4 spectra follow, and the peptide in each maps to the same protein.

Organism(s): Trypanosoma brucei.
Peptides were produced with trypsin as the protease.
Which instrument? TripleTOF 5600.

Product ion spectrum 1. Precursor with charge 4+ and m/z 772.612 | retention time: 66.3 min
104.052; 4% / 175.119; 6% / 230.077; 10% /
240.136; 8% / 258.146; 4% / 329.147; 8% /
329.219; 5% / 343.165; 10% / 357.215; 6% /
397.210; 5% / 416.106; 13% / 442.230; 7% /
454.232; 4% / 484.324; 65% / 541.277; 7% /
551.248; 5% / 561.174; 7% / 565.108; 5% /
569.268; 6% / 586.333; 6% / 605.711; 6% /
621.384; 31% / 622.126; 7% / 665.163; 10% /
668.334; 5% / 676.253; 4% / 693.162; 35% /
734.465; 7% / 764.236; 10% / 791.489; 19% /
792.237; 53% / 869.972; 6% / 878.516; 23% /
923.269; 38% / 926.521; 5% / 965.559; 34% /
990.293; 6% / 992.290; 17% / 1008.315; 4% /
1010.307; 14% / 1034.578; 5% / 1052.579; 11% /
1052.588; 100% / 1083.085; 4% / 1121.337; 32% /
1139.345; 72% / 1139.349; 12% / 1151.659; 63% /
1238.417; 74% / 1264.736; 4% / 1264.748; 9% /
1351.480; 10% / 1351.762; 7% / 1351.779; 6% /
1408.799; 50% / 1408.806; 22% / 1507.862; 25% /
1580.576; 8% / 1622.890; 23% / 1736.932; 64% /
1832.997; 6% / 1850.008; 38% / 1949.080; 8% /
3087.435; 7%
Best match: C[+45.9877]EHC[+45.9877]GAVMSEVINDVGSLVSSSGLHPLVR - 99%
Assignments:
immonium M	104.052
y1	175.119
internal-ND	230.077
internal-GSL-H2O	240.136
internal-GSL	258.146
internal-NDV	329.147
internal-IND	343.165
internal-VGSL	357.215
b3	416.106
internal-VIND	442.230
y4	484.324
b10-H2O 2+	561.174
b4	565.108
y5	621.384
b5	622.126
a6	665.163
b12 2+	676.253
b6	693.162
y6	734.465
a7	764.236
y7	791.489
b7	792.237
y8	878.516
b8	923.269
y9	965.559
b9-H2O	992.290
b9	1010.307
y10-H2O	1034.578
y10	1052.588
y21 2+	1083.085
b10-H2O	1121.337
b10	1139.345
y11	1151.659
b11	1238.417
y12	1264.736
y13	1351.762
y14	1408.799
y15	1507.862
b14	1580.576
y16	1622.890
y17	1736.932
y18-NH3	1832.997
y18	1850.008
y19	1949.080
p	3087.435

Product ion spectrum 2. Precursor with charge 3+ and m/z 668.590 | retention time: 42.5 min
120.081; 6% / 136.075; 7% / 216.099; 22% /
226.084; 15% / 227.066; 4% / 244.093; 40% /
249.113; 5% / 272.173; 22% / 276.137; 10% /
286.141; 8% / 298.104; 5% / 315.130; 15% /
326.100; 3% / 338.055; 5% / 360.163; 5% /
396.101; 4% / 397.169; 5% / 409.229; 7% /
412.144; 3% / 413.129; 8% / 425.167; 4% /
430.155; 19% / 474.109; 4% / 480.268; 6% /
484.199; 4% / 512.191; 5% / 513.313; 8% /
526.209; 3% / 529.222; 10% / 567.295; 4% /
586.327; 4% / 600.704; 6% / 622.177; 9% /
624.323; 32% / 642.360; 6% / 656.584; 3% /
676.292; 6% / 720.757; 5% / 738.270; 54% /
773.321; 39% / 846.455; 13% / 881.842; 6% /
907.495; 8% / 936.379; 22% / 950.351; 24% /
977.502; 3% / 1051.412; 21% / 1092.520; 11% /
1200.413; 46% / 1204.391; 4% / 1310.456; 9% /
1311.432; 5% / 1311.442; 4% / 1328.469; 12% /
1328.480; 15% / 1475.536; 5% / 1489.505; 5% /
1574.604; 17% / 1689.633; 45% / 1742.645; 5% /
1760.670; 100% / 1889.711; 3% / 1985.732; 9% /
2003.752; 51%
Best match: NEADVFQC[+45.9877]DYC[+45.9877]GSAHPR - 99%
Assignments:
immonium F	120.081
immonium Y	136.075
a2	216.099
b2-H2O	226.084
b2-NH3	227.066
b2	244.093
y2	272.173
internal-FQ	276.137
internal-ADV	286.141
b3-NH3	298.104
b3	315.130
y3	409.229
b4-H2O	412.144
b4-NH3	413.129
b4	430.155
y4	480.268
y9 2+	526.209
b5	529.222
y5	567.295
y10 2+	600.704
y6	624.323
b6	676.292
y12 2+	738.270
y7	773.321
y8	936.379
y9	1051.412
y10	1200.413
y11-H2O	1310.456
y11-NH3	1311.442
y11	1328.469
y12	1475.536
y13	1574.604
y14	1689.633
y15-H2O	1742.645
y15	1760.670
y16	1889.711
p	2003.752

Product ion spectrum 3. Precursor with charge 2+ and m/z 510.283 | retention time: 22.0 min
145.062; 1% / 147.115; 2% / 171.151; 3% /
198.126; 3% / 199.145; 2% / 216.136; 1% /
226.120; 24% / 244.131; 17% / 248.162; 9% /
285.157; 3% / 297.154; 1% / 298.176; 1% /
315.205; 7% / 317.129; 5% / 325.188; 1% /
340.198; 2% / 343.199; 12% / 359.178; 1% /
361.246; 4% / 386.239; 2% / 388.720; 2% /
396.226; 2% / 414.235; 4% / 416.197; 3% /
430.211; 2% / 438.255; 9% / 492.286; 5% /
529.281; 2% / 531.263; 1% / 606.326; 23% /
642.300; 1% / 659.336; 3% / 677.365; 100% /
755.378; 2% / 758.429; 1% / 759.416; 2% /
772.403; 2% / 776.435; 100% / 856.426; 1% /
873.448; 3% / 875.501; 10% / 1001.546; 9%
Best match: GSVVANMITK - 99%
Assignments:
b2	145.062
y1	147.115
internal-VV-CO	171.151
internal-VV	199.145
a3	216.136
b3-H2O	226.120
b3	244.131
y2	248.162
internal-VAN	285.157
a4	315.205
internal-ANM	317.129
b4-H2O	325.188
b4	343.199
internal-NMI	359.178
y3	361.246
a5	386.239
y7 2+	388.720
b5-H2O	396.226
b5	414.235
internal-VANM	416.197
internal-ANMI	430.211
y8 2+	438.255
y4	492.286
y5	606.326
b7-NH3	642.300
y6	677.365
b8-NH3	755.378
y7-H2O	758.429
y7-NH3	759.416
b8	772.403
y7	776.435
b9-NH3	856.426
b9	873.448
y8	875.501

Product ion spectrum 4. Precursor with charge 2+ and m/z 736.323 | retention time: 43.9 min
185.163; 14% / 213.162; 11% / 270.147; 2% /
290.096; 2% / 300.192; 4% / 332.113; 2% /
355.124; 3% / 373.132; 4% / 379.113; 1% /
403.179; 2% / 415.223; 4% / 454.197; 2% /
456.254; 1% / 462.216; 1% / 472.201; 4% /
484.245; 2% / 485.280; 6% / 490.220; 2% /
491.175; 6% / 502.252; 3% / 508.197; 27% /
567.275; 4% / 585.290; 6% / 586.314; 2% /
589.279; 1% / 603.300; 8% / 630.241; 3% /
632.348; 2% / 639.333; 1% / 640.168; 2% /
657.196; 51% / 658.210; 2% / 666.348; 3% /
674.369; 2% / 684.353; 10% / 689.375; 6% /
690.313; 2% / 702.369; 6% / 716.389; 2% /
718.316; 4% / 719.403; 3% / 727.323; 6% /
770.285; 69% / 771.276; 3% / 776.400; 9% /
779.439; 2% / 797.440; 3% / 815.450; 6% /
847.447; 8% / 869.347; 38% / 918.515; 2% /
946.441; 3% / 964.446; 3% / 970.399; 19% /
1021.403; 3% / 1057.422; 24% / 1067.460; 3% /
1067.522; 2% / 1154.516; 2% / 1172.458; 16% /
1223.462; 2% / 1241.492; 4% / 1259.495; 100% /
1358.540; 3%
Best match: LVSDSTVLC[+45.9877]PSC[+45.9877]R - 99%
Assignments:
a2	185.163
b2	213.162
internal-SDS	290.096
b3	300.192
internal-DSTV	403.179
b4	415.223
b5-H2O	484.245
y4-NH3	491.175
b5	502.252
y4	508.197
b6-H2O	585.290
b6	603.300
y11 2+	630.241
y5-NH3	640.168
y5	657.196
y5 13C	658.210
a7	674.369
b7-H2O	684.353
b7	702.369
p-H2O 2+	727.323
y6	770.285
y6 13C	771.276
b8-H2O	797.440
b8	815.450
y7	869.347
b9-H2O	946.441
b9	964.446
y8	970.399
y9	1057.422
y10	1172.458
y11-H2O	1241.492
y11	1259.495
y12	1358.540

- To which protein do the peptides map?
  RanBP2-type domain-containing protein (Tb10.70.1120, Q38B22).

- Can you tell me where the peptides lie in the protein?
  LVSDSTVLCPSCR (285-297), NEADVFQCDYCGSAHPR (607-623), CEHCGAVMSEVINDVGSLVSSSGLHPLVR (804-832), GSVVANMITK (879-888).

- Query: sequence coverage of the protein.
  69 out of 1003 residues (7%).